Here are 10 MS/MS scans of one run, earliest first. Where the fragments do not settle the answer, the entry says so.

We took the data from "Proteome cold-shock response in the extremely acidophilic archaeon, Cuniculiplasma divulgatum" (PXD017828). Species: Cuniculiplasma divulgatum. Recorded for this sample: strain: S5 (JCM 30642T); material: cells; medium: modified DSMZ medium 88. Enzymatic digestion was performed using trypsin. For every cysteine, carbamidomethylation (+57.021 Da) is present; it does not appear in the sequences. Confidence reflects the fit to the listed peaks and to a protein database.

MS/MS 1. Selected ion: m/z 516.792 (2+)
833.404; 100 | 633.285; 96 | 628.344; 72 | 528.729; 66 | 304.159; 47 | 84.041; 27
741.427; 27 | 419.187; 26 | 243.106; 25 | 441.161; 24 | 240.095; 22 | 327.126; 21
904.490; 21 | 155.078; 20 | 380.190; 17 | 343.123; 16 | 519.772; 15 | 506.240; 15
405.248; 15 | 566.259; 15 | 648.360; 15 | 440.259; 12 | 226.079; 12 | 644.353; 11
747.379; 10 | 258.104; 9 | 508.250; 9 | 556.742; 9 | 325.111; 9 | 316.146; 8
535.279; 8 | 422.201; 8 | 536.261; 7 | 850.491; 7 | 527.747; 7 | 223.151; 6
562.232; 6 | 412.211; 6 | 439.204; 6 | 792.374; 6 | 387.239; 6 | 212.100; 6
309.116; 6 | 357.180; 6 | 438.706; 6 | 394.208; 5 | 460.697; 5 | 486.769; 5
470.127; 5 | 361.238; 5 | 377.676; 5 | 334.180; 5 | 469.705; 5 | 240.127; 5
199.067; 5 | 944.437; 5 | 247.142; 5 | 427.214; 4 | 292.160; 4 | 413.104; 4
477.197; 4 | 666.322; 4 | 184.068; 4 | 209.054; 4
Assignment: KYIPIQDR (90%)
Formula: C47H77N13O13
Explained intensity: 14%
Observed mass: 1031.569 Da
Order taken from the database: P4-R8
Peak identities: 387.239 is b3-H2O+; 405.248 is b3+; 628.344 is y5+; 741.427 is y6+; 904.490 is y7+

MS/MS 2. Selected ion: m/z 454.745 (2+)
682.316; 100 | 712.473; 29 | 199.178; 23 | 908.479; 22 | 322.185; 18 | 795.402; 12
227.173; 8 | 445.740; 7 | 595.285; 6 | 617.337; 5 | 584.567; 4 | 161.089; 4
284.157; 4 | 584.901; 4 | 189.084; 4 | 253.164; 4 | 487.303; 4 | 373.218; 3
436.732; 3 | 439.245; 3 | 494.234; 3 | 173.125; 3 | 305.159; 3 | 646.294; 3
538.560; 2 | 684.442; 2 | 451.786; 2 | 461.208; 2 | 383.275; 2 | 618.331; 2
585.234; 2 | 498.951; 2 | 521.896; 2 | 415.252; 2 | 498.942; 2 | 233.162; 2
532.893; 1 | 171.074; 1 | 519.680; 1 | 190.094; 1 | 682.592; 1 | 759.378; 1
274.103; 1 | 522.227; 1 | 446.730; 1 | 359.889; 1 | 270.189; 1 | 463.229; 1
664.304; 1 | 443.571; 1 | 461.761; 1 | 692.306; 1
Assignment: LLSTGDFR (99%)
Formula: C40H65N11O13
Explained intensity: 66%
Protein: 50S ribosomal protein L15 (CPM_1547, A0A1N5VXA4)
Observed mass: 907.475 Da
Order taken from the database: G5-D6, F7-R8
Peak identities: 171.074 is int. ST-H2O; 189.084 is int. ST; 199.178 is a2+; 227.173 is b2+; 274.103 is int. TGD; 305.159 is y2-NH3+; 322.185 is y2+; 415.252 is b4+; 445.740 is precursor-H2O++; 494.234 is y4+; 595.285 is y5+; 664.304 is y6-H2O+; 682.316 is y6+; 795.402 is y7+; 908.479 is precursor+

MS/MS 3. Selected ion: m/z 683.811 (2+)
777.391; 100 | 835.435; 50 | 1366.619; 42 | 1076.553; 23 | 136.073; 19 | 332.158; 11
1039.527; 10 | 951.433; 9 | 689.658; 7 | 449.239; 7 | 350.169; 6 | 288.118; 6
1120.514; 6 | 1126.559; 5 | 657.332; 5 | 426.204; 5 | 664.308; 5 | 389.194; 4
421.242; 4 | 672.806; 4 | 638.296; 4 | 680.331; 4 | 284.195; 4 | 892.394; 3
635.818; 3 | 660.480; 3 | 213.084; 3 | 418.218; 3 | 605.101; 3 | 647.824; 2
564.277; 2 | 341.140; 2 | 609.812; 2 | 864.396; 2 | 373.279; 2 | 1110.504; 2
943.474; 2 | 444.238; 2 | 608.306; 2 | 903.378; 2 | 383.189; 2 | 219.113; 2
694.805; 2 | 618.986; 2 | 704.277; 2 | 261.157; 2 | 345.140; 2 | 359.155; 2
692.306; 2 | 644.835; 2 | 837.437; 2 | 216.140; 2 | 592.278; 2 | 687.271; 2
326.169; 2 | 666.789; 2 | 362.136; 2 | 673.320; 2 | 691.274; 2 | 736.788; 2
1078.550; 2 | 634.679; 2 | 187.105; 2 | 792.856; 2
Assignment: M(+15.99)VDIDDIESTGR (90%)
Formula: C54H91N15O24S
Explained intensity: 15%
Observed mass: 1365.607 Da
Order taken from the database: M1-V2, D6-R12
Peak identities: 219.113 is a2+; 362.136 is b3+; 389.194 is y7++; 687.271 is b6-H2O+; 892.394 is y8+; 1120.514 is y10+; 1366.619 is precursor+

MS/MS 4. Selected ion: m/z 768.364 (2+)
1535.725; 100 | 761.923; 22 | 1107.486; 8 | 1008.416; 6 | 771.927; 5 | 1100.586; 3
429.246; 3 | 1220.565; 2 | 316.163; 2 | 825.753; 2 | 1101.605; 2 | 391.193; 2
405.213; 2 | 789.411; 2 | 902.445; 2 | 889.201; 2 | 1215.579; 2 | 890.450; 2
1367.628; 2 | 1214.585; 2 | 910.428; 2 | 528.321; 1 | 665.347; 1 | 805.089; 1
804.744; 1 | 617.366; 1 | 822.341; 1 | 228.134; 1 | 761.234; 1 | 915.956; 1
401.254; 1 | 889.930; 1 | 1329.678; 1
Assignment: APFIVWNDADMEK (90%)
Formula: C70H102N16O21S
Explained intensity: 67%
Observed mass: 1534.713 Da
Order taken from the database: A1-P2, N7-K13
Peak identities: 316.163 is b3+; 401.254 is a4+; 429.246 is b4+; 528.321 is b5+; 822.341 is y7+; 1008.416 is y8+; 1107.486 is y9+; 1220.565 is y10+; 1367.628 is y11+; 1535.725 is precursor+

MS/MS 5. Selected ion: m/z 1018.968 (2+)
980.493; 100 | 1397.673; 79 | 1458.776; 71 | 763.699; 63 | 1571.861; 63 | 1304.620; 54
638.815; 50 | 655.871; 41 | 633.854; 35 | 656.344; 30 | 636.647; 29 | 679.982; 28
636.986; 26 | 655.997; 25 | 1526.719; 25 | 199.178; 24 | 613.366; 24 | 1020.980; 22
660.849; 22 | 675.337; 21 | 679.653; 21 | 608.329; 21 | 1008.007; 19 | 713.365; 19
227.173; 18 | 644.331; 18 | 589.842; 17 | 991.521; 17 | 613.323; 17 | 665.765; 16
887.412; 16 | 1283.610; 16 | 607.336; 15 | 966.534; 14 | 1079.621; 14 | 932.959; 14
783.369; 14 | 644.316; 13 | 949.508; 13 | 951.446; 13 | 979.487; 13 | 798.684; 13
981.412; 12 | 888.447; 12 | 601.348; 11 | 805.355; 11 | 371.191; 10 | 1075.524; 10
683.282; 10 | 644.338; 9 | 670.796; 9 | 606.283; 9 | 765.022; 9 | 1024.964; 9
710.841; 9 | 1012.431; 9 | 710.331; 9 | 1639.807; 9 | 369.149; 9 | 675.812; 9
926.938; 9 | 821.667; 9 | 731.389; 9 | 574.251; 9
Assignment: CGIVIDESYIDQGPEWR (60%)
Observed mass: 2035.921 Da
Peak identities: 644.316 is y5+; 887.412 is y7+

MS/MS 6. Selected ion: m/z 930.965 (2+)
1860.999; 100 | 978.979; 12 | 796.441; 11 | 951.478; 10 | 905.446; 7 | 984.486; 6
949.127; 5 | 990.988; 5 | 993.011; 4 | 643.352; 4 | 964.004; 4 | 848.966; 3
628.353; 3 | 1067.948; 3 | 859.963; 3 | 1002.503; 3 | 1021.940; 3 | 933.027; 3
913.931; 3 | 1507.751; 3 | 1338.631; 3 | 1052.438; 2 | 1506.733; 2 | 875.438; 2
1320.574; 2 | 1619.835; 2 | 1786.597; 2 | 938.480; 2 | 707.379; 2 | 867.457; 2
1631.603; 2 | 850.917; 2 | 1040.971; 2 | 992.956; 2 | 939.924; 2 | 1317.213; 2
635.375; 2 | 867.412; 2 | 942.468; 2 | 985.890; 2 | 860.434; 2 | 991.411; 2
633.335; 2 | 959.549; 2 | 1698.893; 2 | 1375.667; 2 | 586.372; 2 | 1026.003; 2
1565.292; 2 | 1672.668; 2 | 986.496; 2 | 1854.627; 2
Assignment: KQCQTLQVSVADAEQR (60%)
Observed mass: 1859.915 Da
Peak identities: 875.438 is y8+; 986.496 is b8+

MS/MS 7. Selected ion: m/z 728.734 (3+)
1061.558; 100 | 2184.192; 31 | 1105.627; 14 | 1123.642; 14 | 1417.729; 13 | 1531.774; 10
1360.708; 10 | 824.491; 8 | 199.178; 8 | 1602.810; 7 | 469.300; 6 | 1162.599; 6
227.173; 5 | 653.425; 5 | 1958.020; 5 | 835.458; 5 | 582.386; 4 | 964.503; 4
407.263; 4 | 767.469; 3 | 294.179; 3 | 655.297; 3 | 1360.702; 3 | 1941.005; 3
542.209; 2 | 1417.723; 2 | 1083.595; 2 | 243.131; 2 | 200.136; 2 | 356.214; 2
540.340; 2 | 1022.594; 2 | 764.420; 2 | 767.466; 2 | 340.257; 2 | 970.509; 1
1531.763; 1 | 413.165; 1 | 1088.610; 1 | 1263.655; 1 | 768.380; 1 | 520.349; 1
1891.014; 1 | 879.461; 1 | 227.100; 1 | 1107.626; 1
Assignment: IILELANGPTTPEADEILFK (99%)
Formula: C100H162N22O32
Explained intensity: 83%
Protein: Glutamate dehydrogenase (CPM_1207, A0A1N5V2F4)
Observed mass: 2183.180 Da
Order taken from the database: D15-E16, F19-K20
Peak identities: 199.178 is a2+; 227.173 is b2+; 294.179 is y2+; 340.257 is b3+; 407.263 is y3+; 413.165 is int. PEAD; 469.300 is b4+; 520.349 is y4+; 542.209 is int. PEADE; 582.386 is b5+; 653.425 is b6+; 655.297 is int. PEADEI; 764.420 is y6+; 767.466 is b7+; 824.491 is b8+; 835.458 is y7+; 964.503 is y8+; 970.509 is y18-H2O++; 1022.594 is b10+; 1061.558 is y9+; 1105.627 is b11-H2O+; 1123.642 is b11+; 1162.599 is y10+; 1263.655 is y11+; 1360.702 is y12+; 1417.723 is y13+; 1531.763 is y14+; 1602.810 is y15+; 1891.014 is b18+; 1941.005 is y18-NH3+; 1958.020 is y18+; 2184.192 is precursor+

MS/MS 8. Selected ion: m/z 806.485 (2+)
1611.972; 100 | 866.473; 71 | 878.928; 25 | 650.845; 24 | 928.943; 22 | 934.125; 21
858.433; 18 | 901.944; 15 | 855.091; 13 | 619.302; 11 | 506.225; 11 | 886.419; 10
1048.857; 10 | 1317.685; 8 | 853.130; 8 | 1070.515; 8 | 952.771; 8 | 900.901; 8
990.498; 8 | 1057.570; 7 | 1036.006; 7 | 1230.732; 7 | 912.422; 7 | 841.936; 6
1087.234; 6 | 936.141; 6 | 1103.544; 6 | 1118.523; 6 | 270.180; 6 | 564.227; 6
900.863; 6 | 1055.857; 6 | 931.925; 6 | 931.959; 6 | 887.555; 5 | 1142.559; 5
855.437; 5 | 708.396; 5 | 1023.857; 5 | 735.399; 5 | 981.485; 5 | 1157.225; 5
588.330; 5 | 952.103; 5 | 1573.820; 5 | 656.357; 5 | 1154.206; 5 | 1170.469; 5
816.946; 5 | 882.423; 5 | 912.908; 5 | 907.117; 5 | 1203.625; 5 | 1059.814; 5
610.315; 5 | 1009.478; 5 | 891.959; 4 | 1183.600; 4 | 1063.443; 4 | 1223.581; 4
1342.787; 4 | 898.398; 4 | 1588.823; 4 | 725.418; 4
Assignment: AVVIDNISNLSLLLK (60%)
Observed mass: 1610.955 Da
Peak identities: 270.180 is b3+; 708.396 is b7-NH3+; 725.418 is b7+; 887.555 is y8+; 1342.787 is y12+; 1611.972 is precursor+

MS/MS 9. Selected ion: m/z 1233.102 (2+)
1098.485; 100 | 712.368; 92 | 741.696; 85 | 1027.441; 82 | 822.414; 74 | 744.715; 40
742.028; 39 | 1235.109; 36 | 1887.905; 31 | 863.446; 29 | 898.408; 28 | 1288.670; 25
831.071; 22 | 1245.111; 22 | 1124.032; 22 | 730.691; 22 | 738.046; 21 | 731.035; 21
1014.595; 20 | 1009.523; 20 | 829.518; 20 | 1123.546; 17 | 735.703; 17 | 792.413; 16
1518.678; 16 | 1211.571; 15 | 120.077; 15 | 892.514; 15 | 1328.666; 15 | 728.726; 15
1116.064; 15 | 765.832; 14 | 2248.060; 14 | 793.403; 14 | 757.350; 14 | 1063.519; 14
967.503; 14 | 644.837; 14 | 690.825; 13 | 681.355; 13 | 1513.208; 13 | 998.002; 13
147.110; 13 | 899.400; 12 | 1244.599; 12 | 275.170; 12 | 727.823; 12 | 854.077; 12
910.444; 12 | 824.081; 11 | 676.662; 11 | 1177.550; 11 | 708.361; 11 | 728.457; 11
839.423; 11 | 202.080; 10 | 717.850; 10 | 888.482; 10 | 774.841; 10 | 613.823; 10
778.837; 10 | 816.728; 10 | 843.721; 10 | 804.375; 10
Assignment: IQETLTDDNFPNTIAGAISWMK (60%)
Observed mass: 2464.189 Da
Peak identities: 147.110 is y1+; 644.837 is y12++; 792.413 is y7+; 863.446 is y8+; 898.408 is b8-H2O+; 899.400 is b8-NH3+; 1177.550 is b10+; 1288.670 is y12+

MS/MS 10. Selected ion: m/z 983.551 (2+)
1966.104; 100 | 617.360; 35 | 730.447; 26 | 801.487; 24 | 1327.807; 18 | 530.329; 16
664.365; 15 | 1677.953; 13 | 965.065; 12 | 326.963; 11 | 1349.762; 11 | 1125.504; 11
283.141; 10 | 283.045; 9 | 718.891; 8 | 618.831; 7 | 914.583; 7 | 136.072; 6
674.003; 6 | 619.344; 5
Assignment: YFNTLGAALTLAISGVNIK (90%)
Formula: C91H148N22O26
Explained intensity: 70%
Protein: 2-oxoglutarate synthase subunit KorA (CPM_1378, A0A1N5VI61)
Observed mass: 1965.087 Da
Order taken from the database: Y1-L5, G6-T10, G15-K19
Peak identities: 283.141 is a2+; 530.329 is y5+; 617.360 is y6+; 730.447 is y7+; 801.487 is y8+; 914.583 is y9+; 1327.807 is y14+; 1349.762 is b13+; 1966.104 is precursor+